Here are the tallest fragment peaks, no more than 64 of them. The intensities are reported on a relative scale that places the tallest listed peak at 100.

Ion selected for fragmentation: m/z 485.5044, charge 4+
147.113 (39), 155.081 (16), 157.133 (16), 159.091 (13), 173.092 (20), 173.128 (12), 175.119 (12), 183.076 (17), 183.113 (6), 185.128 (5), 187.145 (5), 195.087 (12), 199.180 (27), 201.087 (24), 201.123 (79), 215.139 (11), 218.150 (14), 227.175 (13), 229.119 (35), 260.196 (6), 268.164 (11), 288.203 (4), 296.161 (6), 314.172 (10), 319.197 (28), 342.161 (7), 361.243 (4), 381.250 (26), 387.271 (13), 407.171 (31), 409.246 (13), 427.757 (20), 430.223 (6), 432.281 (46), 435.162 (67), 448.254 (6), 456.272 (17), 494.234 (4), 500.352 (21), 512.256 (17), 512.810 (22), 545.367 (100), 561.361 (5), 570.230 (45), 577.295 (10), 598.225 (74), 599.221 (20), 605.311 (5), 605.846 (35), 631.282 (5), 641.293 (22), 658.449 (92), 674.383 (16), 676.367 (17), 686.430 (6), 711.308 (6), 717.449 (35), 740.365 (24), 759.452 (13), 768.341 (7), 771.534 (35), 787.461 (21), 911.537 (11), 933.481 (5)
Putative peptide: EADHYLGEIGHGVSLTIK (prob. 99%)
Mods: none
Theoretical neutral mass: 1937.9847 Da
Mass error: +2.0 ppm
Cleavages seen: 10 of 17
Observed mass: 1937.988 Da
Stretches of unproven order: E1-A2, D3-L6, G7-E8, G12-V13, S14-L15
Peak assignments: 147.113: y1, 173.092: a2, 183.076: b2-H2O, 201.087: b2, 260.196: y2, 361.243: y3, 427.757: y8++, 435.162: b4-H2O, 456.272: y9++, 512.810: y10++, 561.361: y5, 598.225: b5-H2O, 605.846: y12++, 631.282: b12-H2O++, 711.308: b6-H2O, 717.449: y7, 911.537: y9
Probable second peptide in the scan: EAIIILTAK (2+, m/z 486.31): 218.150: y2, 314.172: b3, 319.197: y3, 432.281: y4, 545.367: y5, 658.449: y6, 771.534: y7

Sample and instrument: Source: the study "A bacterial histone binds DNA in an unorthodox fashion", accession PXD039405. Sample details: organism: Bdellovibrio bacteriovorus; material: cells; extract: whole cell extract; method: Q Exactive, HCD, 120 min gradient. Protease: trypsin. Fragmentation mode: HCD.